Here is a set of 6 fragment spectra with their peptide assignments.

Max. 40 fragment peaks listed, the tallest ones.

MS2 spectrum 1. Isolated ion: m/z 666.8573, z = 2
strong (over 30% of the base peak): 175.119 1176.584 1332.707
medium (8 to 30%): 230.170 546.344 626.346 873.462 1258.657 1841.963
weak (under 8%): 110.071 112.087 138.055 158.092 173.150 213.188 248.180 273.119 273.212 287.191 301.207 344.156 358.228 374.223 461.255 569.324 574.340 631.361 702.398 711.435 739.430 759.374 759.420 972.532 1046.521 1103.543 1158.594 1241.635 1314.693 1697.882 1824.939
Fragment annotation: R-NH3 immonium at 112.087, y1-NH3 at 158.092, y1 at 175.119, cleaved tag at 230.170, y2-NH3 at 273.119, b1 at 287.191, y3-NH3 at 344.156, b2 at 374.223, b3 at 461.255, a4 at 546.344, b4 at 574.340, b5 at 631.361, b6 at 702.398, y8 at 759.374, b7 at 759.420, b8 at 873.462, b9 at 972.532, y11 at 1046.521, b11 at 1158.594, p at 1332.707
Leading candidate: [TMT6plex]-GSSLGAGNVADR (confident)
Formula: C51[13C]4H94N17[15N]O20
Theoretical neutral mass: 1331.6996 Da
Species: Homo sapiens

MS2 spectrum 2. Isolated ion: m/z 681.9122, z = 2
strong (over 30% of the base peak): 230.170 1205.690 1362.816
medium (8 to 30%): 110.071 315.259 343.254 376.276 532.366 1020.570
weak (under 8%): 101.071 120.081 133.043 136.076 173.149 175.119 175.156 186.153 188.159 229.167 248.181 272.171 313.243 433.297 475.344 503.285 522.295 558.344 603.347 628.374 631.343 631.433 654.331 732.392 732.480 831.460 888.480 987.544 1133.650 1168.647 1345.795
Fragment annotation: Q immonium at 101.071, C(cam) immonium at 133.043, cleaved tag at 230.170, a1 at 315.259, b1 at 343.254, y1 at 376.276, y2 at 475.344, b2 at 503.285, y3 at 532.366, a3 at 603.347, b3 at 631.343, y4 at 631.433, b4 at 732.392, y5 at 732.480, b5 at 831.460, b6 at 888.480, b7 at 987.544, y7 at 1020.570, p at 1362.816
Leading candidate: [TMT6plex]-IC[Carbamidomethyl]QTVGVK[TMT6plex] (confident)
Formula: C54[13C]8H109N13[15N]2O16S
Theoretical neutral mass: 1361.8107 Da
Species: Homo sapiens

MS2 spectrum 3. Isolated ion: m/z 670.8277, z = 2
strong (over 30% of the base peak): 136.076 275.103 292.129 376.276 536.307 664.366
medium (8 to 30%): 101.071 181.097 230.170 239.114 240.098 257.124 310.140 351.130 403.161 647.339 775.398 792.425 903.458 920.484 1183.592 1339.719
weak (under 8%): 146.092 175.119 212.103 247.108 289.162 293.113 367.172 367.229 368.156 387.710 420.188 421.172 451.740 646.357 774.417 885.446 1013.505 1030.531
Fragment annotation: Q immonium at 101.071, Y immonium at 136.076, cleaved tag at 230.170, internal QQ at 257.124, b2-H2O at 275.103, internal YQ at 292.129, b2 at 293.113, y1 at 376.276, b3-H2O at 403.161, internal YQQ at 420.188, b3 at 421.172, y2 at 536.307, y3-H2O at 646.357, y3-NH3 at 647.339, y3 at 664.366, y4-H2O at 774.417, y4-NH3 at 775.398, y4 at 792.425, y5-NH3 at 903.458, y5 at 920.484
Leading candidate: [Acetyl]-SYQQQQC[Carbamidomethyl]K[TMT6plex] (confident)
Formula: C53[13C]4H90N15[15N]O19S
Theoretical neutral mass: 1339.6393 Da

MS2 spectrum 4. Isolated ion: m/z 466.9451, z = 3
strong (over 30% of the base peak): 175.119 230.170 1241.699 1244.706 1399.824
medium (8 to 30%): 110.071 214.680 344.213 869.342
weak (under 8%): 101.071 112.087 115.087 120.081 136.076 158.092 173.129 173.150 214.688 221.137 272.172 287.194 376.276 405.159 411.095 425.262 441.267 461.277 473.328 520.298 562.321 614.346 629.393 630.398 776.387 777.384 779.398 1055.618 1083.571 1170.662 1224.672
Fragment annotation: Q immonium at 101.071, R-NH3 immonium at 112.087, y1-NH3 at 158.092, y1 at 175.119, cleaved tag at 230.170, b1 at 287.194, b2 at 344.213, b3 at 441.267, y4-NH3 at 629.393, y8 at 1055.618
Leading candidate: [TMT6plex]-GGPPSQGGK[TMT6plex]R (fairly confident)
Formula: C54[13C]8H105N17[15N]2O17
Theoretical neutral mass: 1397.8145 Da
Species: Homo sapiens

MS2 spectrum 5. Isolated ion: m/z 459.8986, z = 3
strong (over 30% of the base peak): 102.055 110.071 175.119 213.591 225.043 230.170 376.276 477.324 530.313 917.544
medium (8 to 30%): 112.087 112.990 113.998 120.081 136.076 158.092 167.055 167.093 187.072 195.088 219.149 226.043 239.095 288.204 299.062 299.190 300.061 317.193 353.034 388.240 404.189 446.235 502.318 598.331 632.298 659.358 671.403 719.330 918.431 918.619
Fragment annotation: E immonium at 102.055, R-NH3 immonium at 112.087, y1-NH3 at 158.092, y1 at 175.119, cleaved tag at 230.170, y3 at 317.193, b2 at 388.240, y4 at 446.235, a4 at 502.318, b4 at 530.313, y6 at 632.298, b5 at 659.358, y7 at 719.330
Leading candidate: [TMT6plex]-GTAAESGEEAAR (confident)
Formula: C52[13C]4H93N16[15N]O23
Theoretical neutral mass: 1376.6735 Da
Species: Homo sapiens

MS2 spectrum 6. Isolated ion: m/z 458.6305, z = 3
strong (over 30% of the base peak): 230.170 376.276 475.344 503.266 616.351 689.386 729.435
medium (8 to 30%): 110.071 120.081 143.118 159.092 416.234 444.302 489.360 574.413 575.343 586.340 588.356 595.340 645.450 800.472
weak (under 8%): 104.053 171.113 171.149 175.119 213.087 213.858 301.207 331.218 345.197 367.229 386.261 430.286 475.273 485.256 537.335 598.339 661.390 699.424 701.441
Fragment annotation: internal AV-CO at 143.118, internal AV at 171.113, cleaved tag at 230.170, b1 at 301.207, y1 at 376.276, b2 at 416.234, a3 at 475.273, y2 at 475.344, b3-H2O at 485.256, b3 at 503.266, y3 at 574.413, a4 at 588.356, b4-H2O at 598.339, b4 at 616.351, y4 at 645.450, a5 at 701.441, b5 at 729.435, b6 at 800.472
Leading candidate: [TMT6plex]-ADSLLAVVK[TMT6plex] (confident)
Formula: C57[13C]8H114N12[15N]2O17
Theoretical neutral mass: 1372.8695 Da

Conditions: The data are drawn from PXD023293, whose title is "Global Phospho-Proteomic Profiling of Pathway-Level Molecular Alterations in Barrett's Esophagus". Sample source (organism): Homo sapiens. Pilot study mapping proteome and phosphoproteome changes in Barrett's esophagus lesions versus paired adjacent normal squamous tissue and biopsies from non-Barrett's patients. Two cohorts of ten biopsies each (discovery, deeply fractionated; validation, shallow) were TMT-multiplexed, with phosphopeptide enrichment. The protein sample was treated with trypsin for digestion. The instrument in this experiment was Q Exactive HF-X. Fragment m/z values are singly charged equivalents where a charge could be assigned, and as recorded otherwise.